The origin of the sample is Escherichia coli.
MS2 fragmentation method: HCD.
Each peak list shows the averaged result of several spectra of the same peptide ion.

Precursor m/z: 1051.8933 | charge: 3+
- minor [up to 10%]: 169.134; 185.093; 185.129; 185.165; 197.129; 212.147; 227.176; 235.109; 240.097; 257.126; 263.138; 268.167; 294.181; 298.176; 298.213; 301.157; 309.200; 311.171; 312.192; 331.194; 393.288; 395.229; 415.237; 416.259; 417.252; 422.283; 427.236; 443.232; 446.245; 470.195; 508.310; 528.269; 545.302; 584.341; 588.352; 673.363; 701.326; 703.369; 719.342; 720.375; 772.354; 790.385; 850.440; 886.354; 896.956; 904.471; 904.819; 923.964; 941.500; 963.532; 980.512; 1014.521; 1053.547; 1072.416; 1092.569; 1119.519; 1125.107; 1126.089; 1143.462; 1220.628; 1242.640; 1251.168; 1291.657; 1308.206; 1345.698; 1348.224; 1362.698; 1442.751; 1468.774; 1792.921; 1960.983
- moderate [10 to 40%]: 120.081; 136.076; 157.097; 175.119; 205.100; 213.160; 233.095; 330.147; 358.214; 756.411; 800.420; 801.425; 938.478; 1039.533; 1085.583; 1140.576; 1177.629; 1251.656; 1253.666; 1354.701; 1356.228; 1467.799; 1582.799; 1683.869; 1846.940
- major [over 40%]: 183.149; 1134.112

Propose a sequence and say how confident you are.
TMPLPLFSPPLIYTDLTLTTHQQEQIR
Match confidence: confident, 99%

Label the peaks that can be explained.
- y19(2+), 1134.112
- b2, 233.095
- a2, 205.100
- y9, 1140.576
- int. SP-CO, 157.097
- y20(2+), 1177.629
- b3, 330.147
- int. PLF, 358.214
- y21(2+) isotope, 1251.656
- y7, 938.478
- y6, 801.425
- y15, 1846.940
- y1, 175.119
- y8, 1039.533
- y18(2+), 1085.583
- y11, 1354.701
- y12, 1467.799
- immonium F, 120.081
- y23(2+), 1356.228
- y13, 1582.799
- y10, 1253.666
- immonium Y, 136.076
- y14, 1683.869
- b7, 800.420
- y21(2+), 1251.168
- y19-H2O(2+), 1125.107
- y5, 673.363
- a4, 415.237
- b4, 443.232
- y16(2+), 980.512
- int. PLIYTD, 703.369
- y3, 416.259
- int. PPLIY, 584.341
- int. SPPL, 395.229
- y15(2+), 923.964
- int. SP, 185.093
- y4, 545.302
- int. FS, 235.109
- int. LI, 227.176
- y4-NH3, 528.269
- y21-NH3(2+), 1242.640
- int. QQ, 257.126

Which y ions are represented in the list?
y1, y3, y4, y5, y6, y7, y8, y9, y10, y11, y12, y13, y14, y15, y16, y18, y19, y20, y21 and y23.

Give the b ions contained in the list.
b2, b3, b4 and b7.